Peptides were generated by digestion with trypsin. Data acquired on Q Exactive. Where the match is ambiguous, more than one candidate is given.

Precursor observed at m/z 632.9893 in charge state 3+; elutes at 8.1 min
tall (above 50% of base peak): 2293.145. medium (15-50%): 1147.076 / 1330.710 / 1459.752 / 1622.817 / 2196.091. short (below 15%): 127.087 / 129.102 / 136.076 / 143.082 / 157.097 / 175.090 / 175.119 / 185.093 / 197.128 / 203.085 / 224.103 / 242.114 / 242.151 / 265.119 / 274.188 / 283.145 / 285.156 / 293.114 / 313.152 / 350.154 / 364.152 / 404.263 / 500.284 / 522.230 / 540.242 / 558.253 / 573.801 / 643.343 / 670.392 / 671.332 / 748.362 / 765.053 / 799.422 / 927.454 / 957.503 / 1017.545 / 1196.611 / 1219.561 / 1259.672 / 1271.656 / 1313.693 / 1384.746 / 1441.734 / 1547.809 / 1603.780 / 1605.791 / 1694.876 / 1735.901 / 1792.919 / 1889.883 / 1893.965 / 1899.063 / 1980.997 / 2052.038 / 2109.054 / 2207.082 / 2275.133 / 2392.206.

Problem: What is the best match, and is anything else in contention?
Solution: AMFYIGEKGTEAVPEVR
Probability: 99%

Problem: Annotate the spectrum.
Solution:
- y_1, 175.119
- y_2, 274.188
- y_4, 500.284
- y_6, 670.392
- y_9, 957.503
- y_12, 1271.656
- y_13, 1384.746
- y_14, 1547.809
- y_15, 1694.876
- b_2, 203.085
- b_3, 350.154
- a_2, 175.090
- imm(Y), 136.076

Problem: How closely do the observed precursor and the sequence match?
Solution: The m/z calculates to 632.9890, so the error is +0.5 ppm.

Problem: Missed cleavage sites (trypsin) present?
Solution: No cut occurred after K8, so the count is 1.